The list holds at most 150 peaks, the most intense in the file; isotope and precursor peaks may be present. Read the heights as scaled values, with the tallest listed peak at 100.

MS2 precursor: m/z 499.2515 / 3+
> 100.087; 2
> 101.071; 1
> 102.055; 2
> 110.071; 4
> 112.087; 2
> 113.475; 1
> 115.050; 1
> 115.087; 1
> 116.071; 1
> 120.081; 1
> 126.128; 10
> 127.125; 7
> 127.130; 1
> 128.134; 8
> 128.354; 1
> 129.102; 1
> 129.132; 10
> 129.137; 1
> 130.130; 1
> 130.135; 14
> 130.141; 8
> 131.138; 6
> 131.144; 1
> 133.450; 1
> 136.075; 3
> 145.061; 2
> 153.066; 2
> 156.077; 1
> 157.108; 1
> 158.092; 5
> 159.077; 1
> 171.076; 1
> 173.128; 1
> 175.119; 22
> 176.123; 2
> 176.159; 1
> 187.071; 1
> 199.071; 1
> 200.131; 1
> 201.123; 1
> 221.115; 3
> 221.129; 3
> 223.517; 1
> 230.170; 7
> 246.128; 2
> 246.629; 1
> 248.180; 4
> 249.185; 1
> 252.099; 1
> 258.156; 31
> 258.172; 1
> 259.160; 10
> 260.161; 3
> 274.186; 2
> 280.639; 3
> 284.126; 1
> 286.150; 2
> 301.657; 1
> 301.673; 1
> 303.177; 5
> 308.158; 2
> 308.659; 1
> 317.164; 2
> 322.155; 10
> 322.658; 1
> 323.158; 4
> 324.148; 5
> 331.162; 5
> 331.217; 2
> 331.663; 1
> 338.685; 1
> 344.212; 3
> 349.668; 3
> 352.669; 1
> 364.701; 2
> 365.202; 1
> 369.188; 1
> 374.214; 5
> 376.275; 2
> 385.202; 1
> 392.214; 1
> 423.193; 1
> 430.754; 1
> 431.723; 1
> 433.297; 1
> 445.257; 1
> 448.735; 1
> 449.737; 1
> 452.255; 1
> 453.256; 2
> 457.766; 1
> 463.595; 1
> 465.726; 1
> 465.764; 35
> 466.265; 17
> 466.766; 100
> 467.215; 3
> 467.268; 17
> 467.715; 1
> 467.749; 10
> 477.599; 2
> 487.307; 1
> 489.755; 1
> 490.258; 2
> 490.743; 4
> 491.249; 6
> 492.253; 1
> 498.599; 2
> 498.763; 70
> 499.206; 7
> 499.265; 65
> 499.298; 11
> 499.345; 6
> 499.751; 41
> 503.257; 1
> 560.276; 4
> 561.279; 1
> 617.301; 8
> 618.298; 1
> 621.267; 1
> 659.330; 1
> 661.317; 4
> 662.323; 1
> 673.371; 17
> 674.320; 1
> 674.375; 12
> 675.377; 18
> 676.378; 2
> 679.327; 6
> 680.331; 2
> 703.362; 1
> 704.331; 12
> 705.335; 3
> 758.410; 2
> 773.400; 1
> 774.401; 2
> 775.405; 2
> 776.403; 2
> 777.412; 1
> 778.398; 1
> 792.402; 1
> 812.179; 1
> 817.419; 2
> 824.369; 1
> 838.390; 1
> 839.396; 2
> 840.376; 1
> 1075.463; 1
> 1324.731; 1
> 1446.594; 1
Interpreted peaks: 101.071 is Q immonium, 102.055 is E immonium, 112.087 is R-NH3 immonium, 126.128 is reporter, 127.125 is reporter, 127.130 is reporter, 128.134 is reporter, 129.132 is reporter, 129.137 is reporter, 130.130 is reporter, 130.135 is reporter, 130.141 is reporter, 131.138 is reporter, 131.144 is reporter, 157.108 is y1-H2O, 158.092 is y1-NH3, 175.119 is y1, 176.123 is y1 isotope, 230.170 is intact tag, 280.639 is y5++, 286.150 is y2-NH3, 303.177 is y2, 344.212 is b1, 352.669 is y7++, 374.214 is y3, 491.249 is b2, 492.253 is b2 isotope, 503.257 is y4, 560.276 is y5, 561.279 is y5 isotope, 617.301 is y6, 661.317 is b4-H2O, 662.323 is b4-H2O isotope, 679.327 is b4, 680.331 is b4 isotope, 704.331 is y7, 705.335 is y7 isotope, 774.401 is b5-H2O, 775.405 is b5-H2O isotope, 776.403 is b5-H2O 2nd isotope, 777.412 is b5-H2O 3rd isotope, 792.402 is b5, 817.419 is y8
Leading candidate: [TMT6plex]-NM[Oxidation]STLSGGEAQR (confident)
Modifications: a TMT 6/10/11-plex tag on the N-terminus and oxidation on M2 | Formula: C56[13C]4H103N18[15N]O23S | Backbone bonds with an ion: 10 of 11 | Precursor neutral mass: 1494.733 Da

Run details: Taxon: Oceanidesulfovibrio marinus. Protease for the digest: trypsin. Which instrument and fragmentation? Q Exactive Plus and HCD.